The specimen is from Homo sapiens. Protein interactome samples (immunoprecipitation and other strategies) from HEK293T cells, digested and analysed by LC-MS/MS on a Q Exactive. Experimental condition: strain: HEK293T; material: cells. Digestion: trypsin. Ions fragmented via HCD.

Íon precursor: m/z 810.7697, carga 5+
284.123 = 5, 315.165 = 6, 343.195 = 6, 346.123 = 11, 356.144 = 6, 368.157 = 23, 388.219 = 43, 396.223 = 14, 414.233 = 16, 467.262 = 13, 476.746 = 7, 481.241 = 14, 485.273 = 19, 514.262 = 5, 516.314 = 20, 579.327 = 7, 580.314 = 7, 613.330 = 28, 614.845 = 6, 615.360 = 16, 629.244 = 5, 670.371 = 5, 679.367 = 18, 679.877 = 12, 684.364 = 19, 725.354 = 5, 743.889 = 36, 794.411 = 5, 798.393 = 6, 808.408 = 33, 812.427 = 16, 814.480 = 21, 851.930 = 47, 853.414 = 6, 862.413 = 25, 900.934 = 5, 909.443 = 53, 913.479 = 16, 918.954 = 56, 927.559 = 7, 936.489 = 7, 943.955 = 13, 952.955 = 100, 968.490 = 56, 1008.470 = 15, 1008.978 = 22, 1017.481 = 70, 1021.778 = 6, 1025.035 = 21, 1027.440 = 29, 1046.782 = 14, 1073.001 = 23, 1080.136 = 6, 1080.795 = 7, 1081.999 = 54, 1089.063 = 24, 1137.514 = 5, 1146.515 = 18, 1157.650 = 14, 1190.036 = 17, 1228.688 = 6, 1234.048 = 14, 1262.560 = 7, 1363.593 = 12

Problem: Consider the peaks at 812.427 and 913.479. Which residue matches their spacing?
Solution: Gap: 101.052 | Match: threonine (T) | Residue mass: 101.048

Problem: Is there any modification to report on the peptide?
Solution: No reportable modification.

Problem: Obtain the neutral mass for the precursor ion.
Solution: First m/z − 1.00728, then × 5: 4048.812 Da.

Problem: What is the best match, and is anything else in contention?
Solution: AVATAAQAQTGPEEDSGSSEEESDSEEEAETLAQVKPSGK
How sure: very strong
Competing matches: none close

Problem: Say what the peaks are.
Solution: 388.219 (y4); 516.314 (y5 +K); 814.480 (y8 +AQV); 927.559 (y9 +L); 1157.650 (y11 +ET); 579.327 (y11^2); 1228.688 (y12 +A); 614.845 (y12^2); 679.367 (y13^2 +E); 743.889 (y14^2 +E); 808.408 (y15^2 +E); 851.930 (y16^2 +S); 909.443 (y17^2 +D); 952.955 (y18^2 +S); 1017.481 (y19^2 +E); 1081.999 (y20^2 +E); 1146.515 (y21^2 +E); 1190.036 (y22^2 +S); 1027.440 (y29^3); 1080.136 (y31^3 +TG); 343.195 (b4); 414.233 (b5 +A); 485.273 (b6 +A); 613.330 (b7 +Q); 684.364 (b8 +A); 812.427 (b9 +Q); 913.479 (b10 +T); 670.371 (y13-H2O^2); 900.934 (y17-NH3^2); 943.955 (y18-H2O^2); 1008.470 (y19-H2O^2); 1008.978 (y19-NH3^2); 1073.001 (y20-H2O^2); 1137.514 (y21-H2O^2); 396.223 (b5-H2O); 467.262 (b6-H2O); 794.411 (b9-H2O); 284.123 (internal GPE); 315.165 (internal ATAA); 346.123 (internal SEE); 356.144 (internal PEE)

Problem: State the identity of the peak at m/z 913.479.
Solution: m/z 913.479 is due to b10, that is, the first 10 residues (AVATAAQAQT), charge 1+.

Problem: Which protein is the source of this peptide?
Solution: Treacle protein (TCOF1, Q13428), residues 853 to 892.

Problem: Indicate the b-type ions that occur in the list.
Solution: b4, b5, b6, b7, b8, b9 and b10.